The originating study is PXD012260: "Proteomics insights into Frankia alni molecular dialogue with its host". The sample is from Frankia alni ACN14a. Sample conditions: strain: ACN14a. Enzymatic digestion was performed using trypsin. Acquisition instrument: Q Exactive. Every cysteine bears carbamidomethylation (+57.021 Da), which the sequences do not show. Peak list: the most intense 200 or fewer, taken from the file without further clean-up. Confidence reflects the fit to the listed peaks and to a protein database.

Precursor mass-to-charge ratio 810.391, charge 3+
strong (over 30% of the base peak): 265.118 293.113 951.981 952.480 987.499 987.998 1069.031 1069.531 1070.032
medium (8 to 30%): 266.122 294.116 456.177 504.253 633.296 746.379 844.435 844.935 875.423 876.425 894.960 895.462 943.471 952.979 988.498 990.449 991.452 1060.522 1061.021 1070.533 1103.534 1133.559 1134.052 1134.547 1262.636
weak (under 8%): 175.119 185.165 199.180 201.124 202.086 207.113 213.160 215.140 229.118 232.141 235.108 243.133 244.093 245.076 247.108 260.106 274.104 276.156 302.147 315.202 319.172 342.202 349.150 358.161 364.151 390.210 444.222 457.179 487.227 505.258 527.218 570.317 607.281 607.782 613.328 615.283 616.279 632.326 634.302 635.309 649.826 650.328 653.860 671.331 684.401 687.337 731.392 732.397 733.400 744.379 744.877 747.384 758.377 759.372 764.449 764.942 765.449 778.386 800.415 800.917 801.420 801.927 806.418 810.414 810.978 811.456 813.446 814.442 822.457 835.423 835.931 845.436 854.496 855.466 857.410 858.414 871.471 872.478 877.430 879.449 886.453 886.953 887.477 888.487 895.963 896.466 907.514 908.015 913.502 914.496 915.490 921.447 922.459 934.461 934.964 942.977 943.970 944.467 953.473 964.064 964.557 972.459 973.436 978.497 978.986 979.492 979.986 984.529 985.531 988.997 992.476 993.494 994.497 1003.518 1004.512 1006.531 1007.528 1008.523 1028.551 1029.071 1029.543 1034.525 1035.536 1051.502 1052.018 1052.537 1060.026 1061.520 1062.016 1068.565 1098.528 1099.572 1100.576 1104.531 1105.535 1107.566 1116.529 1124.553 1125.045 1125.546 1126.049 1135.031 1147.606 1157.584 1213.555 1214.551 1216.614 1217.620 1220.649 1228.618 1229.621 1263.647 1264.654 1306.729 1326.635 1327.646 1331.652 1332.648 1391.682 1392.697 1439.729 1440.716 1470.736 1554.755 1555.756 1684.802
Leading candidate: YEYANTSLRDLLDELENASGR
ID confidence: 0.99
Lower-ranked matches: n/a
Modified residues: none | Chemical formula: C103H161N29O39 | Calculated monoisotopic mass: 2428.1506 Da | Backbone bonds with an ion: 20 of 20 | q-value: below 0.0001 | Organism: Frankia alni | Residues whose order the peaks leave open: none
Assignments:
  1069.531 y19(2+) 13C
  1069.031 y19(2+)
  265.118 a2
  293.113 b2
  1070.032 y19(2+) 13C2
  987.998 y18(2+) 13C
  987.499 y18(2+)
  951.981 y17(2+)
  952.480 y17(2+) 13C
  633.296 y6
  875.423 y8
  988.498 y18(2+) 13C2
  990.449 y9
  504.253 y5
  1070.533 a9
  952.979 y17(2+) 13C2
  1060.522 y19-NH3(2+)
  895.462 y16(2+) 13C
  746.379 y7
  1133.559 y20(2+)
  1134.052 y20(2+) 13C
  894.960 y16(2+)
  844.435 y15(2+)
  1061.021 y19-NH3(2+) 13C
  844.935 y15(2+) 13C
  991.452 y9 13C
  456.177 b3
  1103.534 y10
  1134.547 y20(2+) 13C2
  943.471 y17-NH3(2+)
  876.425 y8 13C
  266.122 a2 13C
  294.116 b2 13C
  979.492 y18-NH3(2+) 13C
  978.986 y18-NH3(2+)
  634.302 y6 13C
  895.963 y16(2+) 13C2
  1061.520 y19-NH3(2+) 13C2
  1060.026 y19-H2O(2+)
  1125.045 y20-H2O(2+) 13C
  988.997 y18(2+) 13C3
  319.172 y3
  747.384 y7 13C
  390.210 y4
  175.119 y1
  1125.546 y20-H2O(2+) 13C2
  1124.553 y20-H2O(2+)
  845.436 y15(2+) 13C2
  943.970 y17-NH3(2+) 13C
  505.258 y5 13C
  207.113 internal YA-CO
  953.473 y17(2+) 13C3
  801.420 y14(2+) 13C
  1216.614 y11
  1104.531 y10 13C
  1213.555 b10
  978.497 y18-H2O(2+)
  744.379 y13(2+)
  232.141 y2
  1326.635 b11
  245.076 internal DE
  235.108 internal YA
  857.410 y8-H2O
  800.917 y14(2+)
  229.118 internal DL
  615.283 y6-H2O
  942.977 y17-H2O(2+)
  979.986 y18-NH3(2+) 13C2
  1327.646 b11 13C
  886.453 y16-NH3(2+)
  358.161 internal LDE
  858.414 y8-H2O 13C
  744.877 y13(2+) 13C
  877.430 y8 13C2
  944.467 y17-NH3(2+) 13C2
  1331.652 y12
  1439.729 b12
  457.179 b3 13C
  243.133 internal EL
  201.124 internal SL
  1217.620 y11 13C
  487.227 y5-NH3
  896.466 y16(2+) 13C3
  342.202 internal DLL
  1062.016 y19-NH3(2+) 13C3
  607.281 b10(2+)
  1214.551 b10 13C
  349.150 internal YAN
  1105.535 y10 13C2
  302.147 y3-NH3
  215.140 internal EL-CO
  835.423 y15-H2O(2+)
  886.953 y16-NH3(2+) 13C
  1126.049 y20-H2O(2+) 13C3
  607.782 b10(2+) 13C
  1555.756 b13 13C
  527.218 b4
  244.093 internal EN
  1332.648 y12 13C
  801.927 y14(2+) 13C2
  1098.528 b9
  635.309 y6 13C2
  1554.755 b13
  364.151 internal EYA
  835.931 y15-H2O(2+) 13C